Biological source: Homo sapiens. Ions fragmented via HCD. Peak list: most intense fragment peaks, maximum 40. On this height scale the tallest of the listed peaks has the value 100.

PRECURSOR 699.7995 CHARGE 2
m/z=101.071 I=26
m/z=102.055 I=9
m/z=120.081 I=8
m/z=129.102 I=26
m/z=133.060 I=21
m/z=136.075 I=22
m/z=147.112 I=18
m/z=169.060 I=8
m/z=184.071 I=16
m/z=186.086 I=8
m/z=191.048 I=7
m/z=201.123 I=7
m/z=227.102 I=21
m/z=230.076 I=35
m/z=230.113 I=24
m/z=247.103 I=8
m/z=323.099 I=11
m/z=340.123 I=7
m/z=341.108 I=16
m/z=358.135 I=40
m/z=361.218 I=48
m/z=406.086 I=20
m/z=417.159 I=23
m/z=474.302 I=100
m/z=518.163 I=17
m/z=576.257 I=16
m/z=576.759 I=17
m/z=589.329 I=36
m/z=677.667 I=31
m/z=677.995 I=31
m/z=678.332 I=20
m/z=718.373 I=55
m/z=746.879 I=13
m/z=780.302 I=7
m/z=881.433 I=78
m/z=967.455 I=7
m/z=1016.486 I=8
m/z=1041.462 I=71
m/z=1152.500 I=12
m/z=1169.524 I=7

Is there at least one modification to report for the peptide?
Yes (carbamidomethylation on C4).

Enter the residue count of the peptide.
Peptide length = 11 residues.

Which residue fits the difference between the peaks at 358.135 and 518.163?
Between the peaks lies a gap of 160.028, matching cysteine (C) with carbamidomethylation, for which the residue mass is 160.031.

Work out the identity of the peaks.
474.302 is y4 | 881.433 is y7 | 1041.462 is y8 | 718.373 is y6 | 361.218 is y3 | 358.135 is b3 | 589.329 is y5 | 230.076 is b2 | 101.071 is imm Q | 136.075 is imm Y | 518.163 is b4 | 576.759 is y9-H2O^2 iso1 | 576.257 is y9-H2O^2 | 341.108 is b3-NH3 | 1152.500 is y9-NH3 | 102.055 is imm E | 1169.524 is y9 | 340.123 is b3-H2O

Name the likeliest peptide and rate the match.
* NDQC[+57.0215]YEDIRVS [99%]